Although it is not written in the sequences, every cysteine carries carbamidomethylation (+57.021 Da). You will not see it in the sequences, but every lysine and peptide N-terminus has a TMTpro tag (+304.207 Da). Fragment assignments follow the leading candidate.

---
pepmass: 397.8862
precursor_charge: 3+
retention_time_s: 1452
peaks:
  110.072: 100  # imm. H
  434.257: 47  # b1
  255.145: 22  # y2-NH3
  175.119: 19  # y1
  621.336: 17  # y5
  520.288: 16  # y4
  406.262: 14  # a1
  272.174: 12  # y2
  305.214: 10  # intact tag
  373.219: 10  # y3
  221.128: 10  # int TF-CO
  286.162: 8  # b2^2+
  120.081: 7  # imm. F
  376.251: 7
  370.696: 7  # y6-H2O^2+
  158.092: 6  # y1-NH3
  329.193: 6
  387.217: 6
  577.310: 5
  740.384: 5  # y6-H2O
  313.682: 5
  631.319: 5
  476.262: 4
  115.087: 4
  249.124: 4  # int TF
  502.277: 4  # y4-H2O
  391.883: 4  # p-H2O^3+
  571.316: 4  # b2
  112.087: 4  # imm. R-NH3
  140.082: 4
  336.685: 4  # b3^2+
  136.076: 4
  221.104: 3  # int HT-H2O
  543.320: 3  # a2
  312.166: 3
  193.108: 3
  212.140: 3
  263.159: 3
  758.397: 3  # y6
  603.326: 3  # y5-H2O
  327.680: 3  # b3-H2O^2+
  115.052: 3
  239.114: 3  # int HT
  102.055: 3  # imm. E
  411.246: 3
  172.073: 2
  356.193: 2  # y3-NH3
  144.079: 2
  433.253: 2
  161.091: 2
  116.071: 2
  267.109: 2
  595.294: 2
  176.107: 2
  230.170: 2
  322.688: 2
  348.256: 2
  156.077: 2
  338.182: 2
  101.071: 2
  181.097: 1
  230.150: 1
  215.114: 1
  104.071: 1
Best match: EHTFTPR (confidence 99%)
Calculated monoisotopic mass: 1190.6369 Da
Matched intensity: 78%
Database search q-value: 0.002
From protein: Nck-associated protein 1 (NCKAP1, Q9Y2A7)
Species: Homo sapiens
Measured neutral mass: 1190.637 Da
Order taken from the database: none

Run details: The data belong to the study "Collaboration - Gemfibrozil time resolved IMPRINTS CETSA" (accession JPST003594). The specimen is from Homo sapiens. PC3 cells treated with gemfibrozil or DMSO, heat-challenged at several temperatures, soluble proteins digested, TMT16 labelled and pooled per temperature, fractionated offline, analysed on a Q Exactive. Conditions of this sample: strain: PC3; fraction: 5. Proteolytic enzyme: trypsin. The measurements used Q Exactive as the mass spectrometer and HCD for fragmentation.